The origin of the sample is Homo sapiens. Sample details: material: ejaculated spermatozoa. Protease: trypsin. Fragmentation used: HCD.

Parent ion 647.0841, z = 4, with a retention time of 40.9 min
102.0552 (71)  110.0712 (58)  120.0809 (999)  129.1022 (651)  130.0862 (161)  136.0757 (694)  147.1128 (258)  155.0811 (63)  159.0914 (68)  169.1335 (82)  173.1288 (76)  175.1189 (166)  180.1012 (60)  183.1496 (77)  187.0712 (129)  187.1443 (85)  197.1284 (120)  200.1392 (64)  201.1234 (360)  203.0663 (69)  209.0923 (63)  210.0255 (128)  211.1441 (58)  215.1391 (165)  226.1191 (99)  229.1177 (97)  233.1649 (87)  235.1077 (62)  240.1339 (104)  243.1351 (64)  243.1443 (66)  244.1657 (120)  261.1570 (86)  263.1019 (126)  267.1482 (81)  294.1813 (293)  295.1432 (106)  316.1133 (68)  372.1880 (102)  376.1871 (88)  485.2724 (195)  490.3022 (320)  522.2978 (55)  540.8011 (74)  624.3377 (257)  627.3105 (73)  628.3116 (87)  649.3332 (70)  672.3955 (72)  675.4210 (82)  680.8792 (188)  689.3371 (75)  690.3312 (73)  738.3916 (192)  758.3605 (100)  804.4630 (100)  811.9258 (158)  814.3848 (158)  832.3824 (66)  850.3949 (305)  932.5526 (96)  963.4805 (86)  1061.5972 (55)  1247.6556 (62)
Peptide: NKELYSDLFDIGEEKEGKPVFK
Chance of being right: 99%
Lower-ranked matches: n/a
Modifications: none | Elemental formula: C118H181N27O38 | Calculated monoisotopic mass: 2584.3061 Da | Explained intensity: 75% | Protein: cAMP and cAMP-inhibited cGMP 3',5'-cyclic phosphodiesterase 10A (PDE10A, Q9Y233) | Location: 572-593 | Species: Homo sapiens
Fragment ions: 147.1128 = y1; 294.1813 = y2; 197.1284 = y3^2; 490.3022 = y4; 675.4210 = y6; 804.4630 = y7; 932.5526 = y8; 1061.5972 = y9; 1247.6556 = y11; 624.3377 = y11^2; 680.8792 = y12^2; 738.3916 = y13^2; 811.9258 = y14^2; 243.1443 = b2; 372.1880 = b3; 485.2724 = b4; 850.3949 = b7; 963.4805 = b8; 129.1022 = y1-H2O; 130.0862 = y1-NH3; 522.2978 = y9-H2O^2; 226.1191 = b2-NH3; 832.3824 = b7-H2O; 689.3371 = b12-H2O^2; 187.0712 = int. GE; 201.1234 = int. DL-CO; 203.0663 = int. SD; 215.1391 = int. EL-CO; 229.1177 = int. DL; 235.1077 = int. FD-CO; 243.1351 = int. EL; 263.1019 = int. FD; 316.1133 = int. GEE; 376.1871 = int. DLF; 102.0552 = imm. E; 120.0809 = imm. F; 136.0757 = imm. Y